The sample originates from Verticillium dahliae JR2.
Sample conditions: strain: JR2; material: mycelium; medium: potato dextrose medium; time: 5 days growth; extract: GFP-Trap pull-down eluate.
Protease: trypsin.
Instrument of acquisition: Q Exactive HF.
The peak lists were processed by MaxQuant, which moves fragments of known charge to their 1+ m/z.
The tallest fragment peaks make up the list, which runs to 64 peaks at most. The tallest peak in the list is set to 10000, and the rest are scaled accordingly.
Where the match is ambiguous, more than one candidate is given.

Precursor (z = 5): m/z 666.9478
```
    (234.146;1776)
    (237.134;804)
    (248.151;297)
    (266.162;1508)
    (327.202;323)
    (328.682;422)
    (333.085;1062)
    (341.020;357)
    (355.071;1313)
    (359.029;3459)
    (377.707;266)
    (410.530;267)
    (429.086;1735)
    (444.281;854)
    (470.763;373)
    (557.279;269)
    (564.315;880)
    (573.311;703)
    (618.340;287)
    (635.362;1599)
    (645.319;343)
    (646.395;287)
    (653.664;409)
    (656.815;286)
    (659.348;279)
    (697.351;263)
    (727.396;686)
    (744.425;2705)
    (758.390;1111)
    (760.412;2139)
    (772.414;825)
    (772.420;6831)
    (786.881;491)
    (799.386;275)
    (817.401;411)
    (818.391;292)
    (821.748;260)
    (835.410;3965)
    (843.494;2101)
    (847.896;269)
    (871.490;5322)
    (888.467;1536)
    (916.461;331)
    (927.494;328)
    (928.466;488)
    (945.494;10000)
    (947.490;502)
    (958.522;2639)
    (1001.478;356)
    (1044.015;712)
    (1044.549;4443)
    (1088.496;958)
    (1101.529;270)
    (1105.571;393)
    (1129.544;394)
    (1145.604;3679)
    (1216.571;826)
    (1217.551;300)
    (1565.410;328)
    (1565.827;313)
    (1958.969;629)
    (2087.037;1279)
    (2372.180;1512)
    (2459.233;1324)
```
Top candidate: HKNLAAHVSPAFRVEEGDQVTVGQC[Carbamidomethyl]RPLSK (high)
Modified residues: carbamidomethylation on C25
Chemical formula: C143H232N46O44S
Calculated mass: 3329.7051 Da
Error: -0.8 ppm
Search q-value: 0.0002
Protein: Small ribosomal subunit protein uS17 N-terminal domain-containing protein (BJF96_g4375, A0A2J8F4N5)
Fragment matches: y2 (234.146) | int. HV (237.134) | b2-H2O (248.151) | b2 (266.162) | b7-H2O++ (377.707) | y4 (444.281) | b9-H2O++ (470.763) | b5 (564.315) | y10++ (573.311) | b6-NH3 (618.340) | b6 (635.362) | b18+++ (653.664) | a7 (744.425) | y6 (760.412) | b7 (772.420) | a8 (843.494) | b8 (871.490) | y7 (888.467) | y8-H2O (927.494) | y8-NH3 (928.466) | y8 (945.494) | b9 (958.522) | b19++ (1044.015) | y9 (1044.549) | y10 (1145.604) | b18 (1958.969) | b19 (2087.037)